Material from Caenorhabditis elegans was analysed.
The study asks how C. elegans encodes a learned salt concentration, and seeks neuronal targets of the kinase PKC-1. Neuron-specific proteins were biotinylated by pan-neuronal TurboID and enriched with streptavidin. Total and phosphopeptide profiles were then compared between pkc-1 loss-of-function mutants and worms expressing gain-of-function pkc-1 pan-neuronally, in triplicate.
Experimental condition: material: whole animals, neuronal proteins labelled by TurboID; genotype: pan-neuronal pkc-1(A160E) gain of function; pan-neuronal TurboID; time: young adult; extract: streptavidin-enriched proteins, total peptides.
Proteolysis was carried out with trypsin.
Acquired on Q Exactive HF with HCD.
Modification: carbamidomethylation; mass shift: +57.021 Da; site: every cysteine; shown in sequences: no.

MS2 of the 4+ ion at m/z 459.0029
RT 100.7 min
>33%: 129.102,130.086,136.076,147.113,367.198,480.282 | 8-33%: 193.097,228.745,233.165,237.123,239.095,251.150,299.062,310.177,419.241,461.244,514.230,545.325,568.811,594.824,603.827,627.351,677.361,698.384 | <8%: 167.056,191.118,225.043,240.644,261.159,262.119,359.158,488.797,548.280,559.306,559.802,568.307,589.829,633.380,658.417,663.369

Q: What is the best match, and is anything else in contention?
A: DDKSKPIHLTAFLGYK
Match confidence: 99%

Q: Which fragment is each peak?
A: 147.113 y1 | 310.177 y2 | 367.198 y3 | 480.282 y4 | 240.644 y4 2+ | 627.351 y5 | 698.384 y6 | 359.158 b3 | 461.244 b8 2+ | 568.307 b10 2+ | 603.827 b11 2+ | 677.361 b12 2+ | 129.102 y1-H2O | 130.086 y1-NH3 | 559.306 b10-H2O 2+ | 559.802 b10-NH3 2+ | 594.824 b11-H2O 2+ | 233.165 internal-FL-CO | 251.150 internal-IH | 261.159 internal-FL | 136.076 imm Y | 568.811 b10 2+ M+1